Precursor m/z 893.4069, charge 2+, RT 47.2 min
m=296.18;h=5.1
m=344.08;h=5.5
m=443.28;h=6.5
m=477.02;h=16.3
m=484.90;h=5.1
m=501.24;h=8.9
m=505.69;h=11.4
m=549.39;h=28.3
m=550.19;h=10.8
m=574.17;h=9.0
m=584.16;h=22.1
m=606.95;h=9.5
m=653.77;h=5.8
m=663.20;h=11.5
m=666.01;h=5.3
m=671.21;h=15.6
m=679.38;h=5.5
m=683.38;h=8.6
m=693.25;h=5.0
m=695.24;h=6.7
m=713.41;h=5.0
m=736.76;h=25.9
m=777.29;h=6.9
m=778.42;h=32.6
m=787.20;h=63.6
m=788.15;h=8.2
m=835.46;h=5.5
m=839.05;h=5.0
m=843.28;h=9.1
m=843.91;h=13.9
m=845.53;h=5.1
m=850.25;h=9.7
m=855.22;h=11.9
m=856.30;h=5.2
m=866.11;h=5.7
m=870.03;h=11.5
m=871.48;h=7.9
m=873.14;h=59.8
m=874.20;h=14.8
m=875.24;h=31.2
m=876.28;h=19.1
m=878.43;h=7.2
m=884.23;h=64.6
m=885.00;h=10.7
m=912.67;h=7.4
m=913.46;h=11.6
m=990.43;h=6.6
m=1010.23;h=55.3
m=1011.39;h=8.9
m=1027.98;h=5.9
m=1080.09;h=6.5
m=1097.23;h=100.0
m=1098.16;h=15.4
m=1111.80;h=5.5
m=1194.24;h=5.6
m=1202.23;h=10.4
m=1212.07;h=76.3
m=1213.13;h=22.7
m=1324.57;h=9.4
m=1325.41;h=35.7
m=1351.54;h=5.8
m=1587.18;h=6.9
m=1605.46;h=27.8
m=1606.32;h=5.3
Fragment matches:
584.16 y4
873.14 y6 +C[Carbamidomethyl]E
1010.23 y7 +H
505.69 y7 2+
1097.23 y8 +S
549.39 y8 2+
1325.41 y10 +LD
663.20 y10 2+
736.76 y11 2+ +F
787.20 y12 2+ +T
843.91 y13 2+ +L
574.17 b5
913.46 b8 +DSH
1605.46 b13
695.24 y5-H2O
855.22 y6-H2O
1194.24 y9-H2O
778.42 y12-H2O 2+
296.18 b3-H2O
671.21 b6-H2O
884.23 parent-H2O 2+
856.30 y6-H2O iso1
874.20 y6 iso1
1011.39 y7 iso1
1098.16 y8 iso1
1606.32 b13 iso1
Rank 1: VLTFLDSHC[Carbamidomethyl]EC[Carbamidomethyl]NER[Label:13C(6)]
Confidence in the match: 0.99
Also possible: none close
PTMs: carbamidomethylation on C9, carbamidomethylation on C11 and a heavy SILAC label on R14 | Formula: C67[13C]6H114N22O26S2 | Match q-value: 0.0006

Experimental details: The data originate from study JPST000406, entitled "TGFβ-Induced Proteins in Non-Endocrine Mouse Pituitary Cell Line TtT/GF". Sample origin: Mus musculus. Sample conditions: strain: TtT/GF; material: cultured cells; silac mix: vehicle (light) and SB431542 TGFβ receptor I inhibitor (heavy); fraction: fraction 5. Cleavage enzyme: trypsin. Instrument = LTQ Orbitrap. MS2 resolution: low (0.5 m/z tolerance).